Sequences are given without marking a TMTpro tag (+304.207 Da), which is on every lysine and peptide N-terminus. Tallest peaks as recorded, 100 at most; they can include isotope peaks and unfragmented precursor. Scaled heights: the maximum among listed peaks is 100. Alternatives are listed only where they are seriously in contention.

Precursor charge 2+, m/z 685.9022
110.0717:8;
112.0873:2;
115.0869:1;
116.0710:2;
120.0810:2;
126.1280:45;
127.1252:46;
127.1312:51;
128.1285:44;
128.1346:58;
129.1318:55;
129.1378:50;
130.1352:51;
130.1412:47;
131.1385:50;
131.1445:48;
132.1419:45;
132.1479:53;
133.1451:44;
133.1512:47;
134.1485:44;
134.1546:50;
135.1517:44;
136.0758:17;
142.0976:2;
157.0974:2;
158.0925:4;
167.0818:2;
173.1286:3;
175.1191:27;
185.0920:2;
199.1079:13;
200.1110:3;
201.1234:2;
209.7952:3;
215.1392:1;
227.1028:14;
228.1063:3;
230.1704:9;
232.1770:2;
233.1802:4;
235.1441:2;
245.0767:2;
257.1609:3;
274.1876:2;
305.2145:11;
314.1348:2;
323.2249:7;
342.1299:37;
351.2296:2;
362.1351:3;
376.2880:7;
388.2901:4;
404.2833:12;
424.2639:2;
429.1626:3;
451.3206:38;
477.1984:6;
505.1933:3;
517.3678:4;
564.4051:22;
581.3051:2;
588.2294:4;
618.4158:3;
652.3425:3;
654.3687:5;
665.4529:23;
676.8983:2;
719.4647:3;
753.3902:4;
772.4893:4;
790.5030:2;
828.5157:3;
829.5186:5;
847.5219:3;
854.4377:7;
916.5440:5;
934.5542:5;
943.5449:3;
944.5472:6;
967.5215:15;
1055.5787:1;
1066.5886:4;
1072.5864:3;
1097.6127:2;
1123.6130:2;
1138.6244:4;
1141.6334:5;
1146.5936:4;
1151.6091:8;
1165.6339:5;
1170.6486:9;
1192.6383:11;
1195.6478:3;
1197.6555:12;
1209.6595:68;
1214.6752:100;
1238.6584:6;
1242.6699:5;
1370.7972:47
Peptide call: VLTTAGSYVR
Conf.: 99%
Modifications: only the fixed ones
Calculated mass: 1369.7890 Da
Intensity explained: 68%
Bonds covered: 9 of 9
From protein: AP-1 complex subunit gamma-1 (AP1G1, O43747)
Protein positions: 425-434
Protein's organism: Homo sapiens
Neutral mass: 1369.790 Da
Residues whose order the peaks leave open: none
Fragment annotation:
Imm-R-NH3	112.0873
reporter	126.1280
reporter	127.1252
reporter	127.1312
reporter	128.1285
reporter	128.1346
reporter	129.1318
reporter	129.1378
reporter	130.1352
reporter	130.1412
reporter	131.1385
reporter	131.1445
reporter	132.1419
reporter	132.1479
reporter	133.1451
reporter	133.1512
reporter	134.1485
reporter	134.1546
reporter	135.1517
Imm-Y	136.0758
y1-NH3	158.0925
y1	175.1191
y2-NH3	257.1609
y2	274.1876
cleaved tag	305.2145
a1	376.2880
b1	404.2833
b2	517.3678
y5	581.3051
b3	618.4158
y6	652.3425
parent-H2O 2+	676.8983
b4	719.4647
y7	753.3902
b5-H2O	772.4893
b5	790.5030
b6-H2O	829.5186
b6	847.5219
y8	854.4377
b7-H2O	916.5440
b7	934.5542
y9	967.5215
b8	1097.6127
parent	1370.7972

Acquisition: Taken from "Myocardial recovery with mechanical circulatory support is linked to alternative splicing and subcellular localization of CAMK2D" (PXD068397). Sample species: Homo sapiens. Protein digestion was performed with trypsin. Mass spectrometer: Q Exactive HF-X. Note that fragments of known charge are reported as if singly charged.